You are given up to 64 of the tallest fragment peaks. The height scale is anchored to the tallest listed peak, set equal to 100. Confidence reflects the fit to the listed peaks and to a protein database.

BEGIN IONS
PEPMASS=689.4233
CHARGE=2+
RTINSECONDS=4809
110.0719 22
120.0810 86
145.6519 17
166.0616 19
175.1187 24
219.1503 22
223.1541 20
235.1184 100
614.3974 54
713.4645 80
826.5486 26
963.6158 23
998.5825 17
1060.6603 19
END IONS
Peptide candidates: {"FVAPHIVAALALR": 0.99}
Formula: C66H108N18O14
Calculated mass: 1376.8292 Da
Mass error: +2.0 ppm
Intensity explained: 86%
Cleavages seen: 6 of 12
Order not shown by the fragments: F1-A3, A8-L12
Explained peaks:
- 110.0719: Imm-H
- 120.0810: Imm-F
- 175.1187: y1
- 219.1503: a2
- 235.1184: internal-PH
- 614.3974: y6
- 713.4645: y7
- 826.5486: y8
- 963.6158: y9
- 1060.6603: y10

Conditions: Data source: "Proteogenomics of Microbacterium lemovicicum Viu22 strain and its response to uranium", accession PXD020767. Species: Microbacterium sp. LEw-1055. Protease: trypsin. The mass spectrometer was Q Exactive HF.